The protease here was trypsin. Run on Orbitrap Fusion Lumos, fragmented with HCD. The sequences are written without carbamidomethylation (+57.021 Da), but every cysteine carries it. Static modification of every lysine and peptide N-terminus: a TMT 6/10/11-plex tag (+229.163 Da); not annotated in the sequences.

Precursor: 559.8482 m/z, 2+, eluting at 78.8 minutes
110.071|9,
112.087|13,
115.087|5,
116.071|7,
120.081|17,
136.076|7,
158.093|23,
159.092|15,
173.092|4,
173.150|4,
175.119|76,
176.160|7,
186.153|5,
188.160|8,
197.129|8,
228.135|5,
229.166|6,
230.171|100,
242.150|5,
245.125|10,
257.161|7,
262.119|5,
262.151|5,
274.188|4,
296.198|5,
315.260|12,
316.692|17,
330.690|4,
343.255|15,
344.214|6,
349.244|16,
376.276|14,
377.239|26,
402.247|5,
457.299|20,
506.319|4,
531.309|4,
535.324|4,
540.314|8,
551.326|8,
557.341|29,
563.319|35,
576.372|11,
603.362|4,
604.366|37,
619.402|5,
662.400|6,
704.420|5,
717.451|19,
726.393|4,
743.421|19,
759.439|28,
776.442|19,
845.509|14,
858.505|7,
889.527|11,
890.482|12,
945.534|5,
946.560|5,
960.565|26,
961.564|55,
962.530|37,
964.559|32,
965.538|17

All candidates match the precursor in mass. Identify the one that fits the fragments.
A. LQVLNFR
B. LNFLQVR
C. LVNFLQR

Option B, LNFLQVR. b and y ions with a match: 3 for A, 10 for B and 4 for C.

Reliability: 0.99
Annotated peaks:
230.171	whole tag
175.119	y1
604.366	b3
158.093	y1-17
457.299	b2
776.442	y6
717.451	b4
120.081	Imm-F
343.255	b1
845.509	b5
112.087	Imm-R-17
315.260	a1
576.372	a3
257.161	y2-17
662.400	y5
402.247	y3
274.188	y2
Another precursor seems to contribute: FWPVVSR, 2+, precursor 560.33. Ions: y2 262.151, y5 557.341, b2 563.319, y6 743.421, b4 759.439, b5 858.505, b6 945.534